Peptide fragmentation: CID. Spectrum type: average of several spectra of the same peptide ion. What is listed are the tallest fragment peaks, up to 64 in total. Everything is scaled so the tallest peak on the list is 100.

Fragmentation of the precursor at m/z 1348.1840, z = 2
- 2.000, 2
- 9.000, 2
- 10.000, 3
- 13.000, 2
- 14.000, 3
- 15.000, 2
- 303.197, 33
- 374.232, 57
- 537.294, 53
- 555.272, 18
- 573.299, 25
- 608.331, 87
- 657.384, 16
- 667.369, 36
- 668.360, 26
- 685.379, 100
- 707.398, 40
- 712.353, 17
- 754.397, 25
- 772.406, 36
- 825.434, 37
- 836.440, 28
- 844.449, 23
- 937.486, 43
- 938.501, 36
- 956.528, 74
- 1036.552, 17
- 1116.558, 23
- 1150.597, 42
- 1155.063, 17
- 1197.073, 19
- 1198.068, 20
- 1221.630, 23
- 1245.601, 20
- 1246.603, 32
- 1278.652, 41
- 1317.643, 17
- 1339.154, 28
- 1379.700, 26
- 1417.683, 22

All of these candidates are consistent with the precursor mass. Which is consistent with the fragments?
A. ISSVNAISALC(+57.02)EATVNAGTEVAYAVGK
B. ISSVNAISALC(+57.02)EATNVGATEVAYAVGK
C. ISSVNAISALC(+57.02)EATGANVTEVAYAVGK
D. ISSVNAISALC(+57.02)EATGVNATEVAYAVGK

Candidate C.

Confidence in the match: 0.99
Annotation: 303.197 y3, 374.232 y4, 537.294 y5, 608.331 y6, 707.398 y7, 836.440 y8, 937.486 y9, 1036.552 y10, 1150.597 y11, 1221.630 y12, 1278.652 y13, 1379.700 y14, 1155.063 y23^2, 685.379 b7, 772.406 b8, 956.528 b10, 1116.558 b11, 1245.601 b12, 1417.683 b14, 555.272 b6-NH3, 667.369 b7-H2O, 668.360 b7-NH3, 754.397 b8-H2O, 825.434 b9-H2O, 657.384 a7, 1339.154 precursor-H2O^2, 938.501 y9 13C